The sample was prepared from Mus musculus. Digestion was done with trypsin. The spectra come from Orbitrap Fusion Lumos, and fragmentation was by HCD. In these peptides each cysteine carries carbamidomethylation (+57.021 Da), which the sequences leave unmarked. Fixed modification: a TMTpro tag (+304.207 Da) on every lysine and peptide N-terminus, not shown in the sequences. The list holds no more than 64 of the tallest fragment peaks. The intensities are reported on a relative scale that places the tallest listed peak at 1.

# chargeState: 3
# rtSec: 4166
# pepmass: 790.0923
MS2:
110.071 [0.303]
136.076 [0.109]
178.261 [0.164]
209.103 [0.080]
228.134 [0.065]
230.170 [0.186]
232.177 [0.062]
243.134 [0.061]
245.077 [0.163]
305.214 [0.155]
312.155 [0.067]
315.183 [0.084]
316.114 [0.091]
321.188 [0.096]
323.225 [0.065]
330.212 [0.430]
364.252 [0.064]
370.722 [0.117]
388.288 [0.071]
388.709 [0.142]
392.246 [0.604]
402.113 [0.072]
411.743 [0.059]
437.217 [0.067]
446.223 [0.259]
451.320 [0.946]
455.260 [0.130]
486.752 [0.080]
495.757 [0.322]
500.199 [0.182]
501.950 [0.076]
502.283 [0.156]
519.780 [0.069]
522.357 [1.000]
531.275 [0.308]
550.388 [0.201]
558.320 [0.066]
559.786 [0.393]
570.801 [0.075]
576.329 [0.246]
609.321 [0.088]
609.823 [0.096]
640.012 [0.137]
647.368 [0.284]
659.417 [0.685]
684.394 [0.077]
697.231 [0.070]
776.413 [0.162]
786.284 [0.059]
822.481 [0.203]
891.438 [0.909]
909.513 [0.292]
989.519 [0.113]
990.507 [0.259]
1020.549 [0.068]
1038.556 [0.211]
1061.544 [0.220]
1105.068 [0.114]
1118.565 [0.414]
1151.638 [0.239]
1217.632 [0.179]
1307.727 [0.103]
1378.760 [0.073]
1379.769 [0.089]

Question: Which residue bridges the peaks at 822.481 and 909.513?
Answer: For a gap of 87.032, the match is serine (S), with residue mass 87.032.

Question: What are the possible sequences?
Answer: SPSAEDVAGVLESYHAK (99%)

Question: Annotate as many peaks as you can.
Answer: 110.071 is Imm-H; 136.076 is Imm-Y; 209.103 is internal HA; 228.134 is internal VAG; 243.134 is internal LE; 245.077 is internal ED; 305.214 is whole tag; 316.114 is internal AED; 330.212 is y3++; 364.252 is a1; 392.246 is b1; 411.743 is y4++; 451.320 is y1; 455.260 is y5++; 500.199 is internal PSAED; 519.780 is y6++; 522.357 is y2; 558.320 is b3-H2O; 576.329 is b3; 647.368 is b4; 659.417 is y3; 776.413 is b5; 822.481 is y4; 891.438 is b6; 909.513 is y5; 990.507 is b7; 1020.549 is y6-H2O; 1038.556 is y6; 1061.544 is b8; 1118.565 is b9; 1151.638 is y7; 1217.632 is b10; 1307.727 is y9; 1378.760 is y10; 1379.769 is y10 isotope

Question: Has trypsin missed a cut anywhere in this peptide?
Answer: Zero.

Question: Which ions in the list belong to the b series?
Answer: b1, b3, b4, b5, b6, b7, b8, b9 and b10.